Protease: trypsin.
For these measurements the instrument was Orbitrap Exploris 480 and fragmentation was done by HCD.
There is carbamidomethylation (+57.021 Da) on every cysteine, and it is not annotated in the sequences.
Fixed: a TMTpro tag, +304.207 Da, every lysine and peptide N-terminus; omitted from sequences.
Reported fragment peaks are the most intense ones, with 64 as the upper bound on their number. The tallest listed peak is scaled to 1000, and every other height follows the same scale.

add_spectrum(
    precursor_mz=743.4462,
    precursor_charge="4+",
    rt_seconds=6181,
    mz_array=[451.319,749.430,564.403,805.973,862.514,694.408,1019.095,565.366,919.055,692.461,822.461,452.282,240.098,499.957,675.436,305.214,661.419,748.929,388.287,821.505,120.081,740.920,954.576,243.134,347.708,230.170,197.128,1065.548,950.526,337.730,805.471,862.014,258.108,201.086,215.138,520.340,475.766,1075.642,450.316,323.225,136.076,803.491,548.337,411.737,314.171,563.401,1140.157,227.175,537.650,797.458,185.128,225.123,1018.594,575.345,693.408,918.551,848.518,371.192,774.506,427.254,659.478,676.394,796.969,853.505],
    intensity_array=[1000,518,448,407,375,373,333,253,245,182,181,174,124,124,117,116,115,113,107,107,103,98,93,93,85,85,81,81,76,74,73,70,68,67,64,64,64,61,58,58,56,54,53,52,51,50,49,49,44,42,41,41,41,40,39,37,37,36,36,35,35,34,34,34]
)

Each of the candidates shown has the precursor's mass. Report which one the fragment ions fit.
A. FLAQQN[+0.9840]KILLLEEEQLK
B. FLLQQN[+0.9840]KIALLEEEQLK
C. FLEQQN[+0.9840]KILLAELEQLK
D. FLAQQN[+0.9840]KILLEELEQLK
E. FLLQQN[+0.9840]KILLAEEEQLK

(C)

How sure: 0.98
Matched peaks:
120.081  immonium F
185.128  internal LA
201.086  internal AE
215.138  internal LE-CO
225.123  internal LE-H2O
227.175  internal IL
240.098  internal EQ-H2O
243.134  internal LE
258.108  internal EQ
305.214  cleaved tag
314.171  internal LAE
371.192  internal LEQ
427.254  internal LLAE
451.319  y1
452.282  b1
520.340  internal N[+0.9840]K-CO
548.337  internal N[+0.9840]K
564.403  y2
565.366  b2
659.478  internal KIL
661.419  internal N[+0.9840]KI
675.436  y3-NH3
676.394  b3-H2O
692.461  y3
694.408  b3
740.920  b7-NH3^2+
749.430  b7^2+
774.506  internal N[+0.9840]KIL
796.969  b8-H2O^2+
797.458  b8-NH3^2+
803.491  y4-H2O
805.973  b8^2+
821.505  y4
822.461  b4
853.505  b9-H2O^2+
862.514  b9^2+
919.055  b10^2+
950.526  b5
954.576  b11^2+
1019.095  b12^2+
1065.548  b6
1075.642  b13^2+
1140.157  b14^2+